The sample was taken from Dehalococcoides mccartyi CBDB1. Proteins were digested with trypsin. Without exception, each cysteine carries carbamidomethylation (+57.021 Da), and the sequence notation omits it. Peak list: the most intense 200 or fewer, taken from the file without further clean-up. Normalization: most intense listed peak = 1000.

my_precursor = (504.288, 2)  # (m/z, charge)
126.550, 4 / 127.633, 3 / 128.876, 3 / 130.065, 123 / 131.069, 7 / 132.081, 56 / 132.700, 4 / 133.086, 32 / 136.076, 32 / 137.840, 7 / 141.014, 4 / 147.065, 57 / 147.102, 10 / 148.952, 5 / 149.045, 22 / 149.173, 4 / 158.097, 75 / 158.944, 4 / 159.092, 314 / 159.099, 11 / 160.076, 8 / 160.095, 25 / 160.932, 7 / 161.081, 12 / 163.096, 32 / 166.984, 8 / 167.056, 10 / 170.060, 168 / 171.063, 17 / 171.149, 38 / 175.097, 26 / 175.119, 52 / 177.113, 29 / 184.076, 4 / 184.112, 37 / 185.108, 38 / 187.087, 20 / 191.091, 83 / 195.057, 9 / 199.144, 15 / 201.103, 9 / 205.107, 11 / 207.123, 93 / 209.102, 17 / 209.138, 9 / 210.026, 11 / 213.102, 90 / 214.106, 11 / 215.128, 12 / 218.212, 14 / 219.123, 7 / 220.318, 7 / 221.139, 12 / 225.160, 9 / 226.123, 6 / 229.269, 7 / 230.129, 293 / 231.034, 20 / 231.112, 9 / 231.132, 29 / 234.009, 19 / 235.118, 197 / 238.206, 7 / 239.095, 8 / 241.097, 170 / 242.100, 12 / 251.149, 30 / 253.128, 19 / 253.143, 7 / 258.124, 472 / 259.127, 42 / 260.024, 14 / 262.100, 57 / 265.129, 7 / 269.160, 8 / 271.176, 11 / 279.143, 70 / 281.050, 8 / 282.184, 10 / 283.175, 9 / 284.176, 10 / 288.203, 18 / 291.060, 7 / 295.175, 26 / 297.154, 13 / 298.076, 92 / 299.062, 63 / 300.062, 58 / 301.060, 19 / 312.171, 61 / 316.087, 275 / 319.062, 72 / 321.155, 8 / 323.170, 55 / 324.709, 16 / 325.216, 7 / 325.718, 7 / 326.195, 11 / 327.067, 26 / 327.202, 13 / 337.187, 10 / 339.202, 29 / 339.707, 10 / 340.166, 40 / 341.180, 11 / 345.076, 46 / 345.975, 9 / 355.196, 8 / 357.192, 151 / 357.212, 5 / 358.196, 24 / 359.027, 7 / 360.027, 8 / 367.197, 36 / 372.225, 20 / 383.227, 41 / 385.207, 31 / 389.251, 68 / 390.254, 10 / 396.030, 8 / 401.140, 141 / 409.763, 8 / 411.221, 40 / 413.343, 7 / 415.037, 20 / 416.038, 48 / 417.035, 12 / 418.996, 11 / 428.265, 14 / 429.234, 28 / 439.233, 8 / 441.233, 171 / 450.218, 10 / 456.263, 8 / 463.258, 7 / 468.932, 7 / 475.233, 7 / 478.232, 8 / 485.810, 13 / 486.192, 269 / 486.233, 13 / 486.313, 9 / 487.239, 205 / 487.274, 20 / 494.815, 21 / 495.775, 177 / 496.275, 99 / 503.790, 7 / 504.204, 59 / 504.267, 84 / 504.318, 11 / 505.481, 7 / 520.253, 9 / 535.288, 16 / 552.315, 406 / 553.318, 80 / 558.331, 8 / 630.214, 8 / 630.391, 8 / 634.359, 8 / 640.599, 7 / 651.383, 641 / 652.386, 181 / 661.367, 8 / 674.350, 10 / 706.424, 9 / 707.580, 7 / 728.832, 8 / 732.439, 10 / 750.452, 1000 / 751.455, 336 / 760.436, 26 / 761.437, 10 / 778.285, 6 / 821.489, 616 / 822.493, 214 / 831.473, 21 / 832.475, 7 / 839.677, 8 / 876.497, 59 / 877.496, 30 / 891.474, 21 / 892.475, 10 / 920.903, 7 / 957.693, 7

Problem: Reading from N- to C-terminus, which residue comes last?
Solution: Arginine (R).

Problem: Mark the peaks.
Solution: Y immonium = 136.076, W immonium = 159.092, W immonium M+1 = 160.095, VV-CO internal = 171.149, y1 = 175.119, VV internal = 199.144, a2 = 230.129, a2 M+1 = 231.132, b2 = 258.124, b2 M+1 = 259.127, y2-NH3 = 271.176, y2 = 288.203, y5 2+ = 326.195, b3 = 357.192, b3 M+1 = 358.196, y3-NH3 = 372.225, y3 = 389.251, y3 M+1 = 390.254, a4 = 428.265, b4 = 456.263, VVYT internal = 463.258, precursor-NH3 2+ = 495.775, precursor-NH3 2+ M+1 = 496.275, y4-NH3 = 535.288, y4 = 552.315, y4 M+1 = 553.318, y5-NH3 = 634.359, y5 = 651.383, y5 M+1 = 652.386, y6-H2O = 732.439, y6 = 750.452, y6 M+1 = 751.455, y7 = 821.489, y7 M+1 = 822.493

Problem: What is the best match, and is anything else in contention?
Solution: WAVVYTIR, 0.99

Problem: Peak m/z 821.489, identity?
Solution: m/z 821.489: y7, the last 7 residues (AVVYTIR), charge 1+.

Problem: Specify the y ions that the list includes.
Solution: y1, y2, y3, y4, y5, y6 and y7.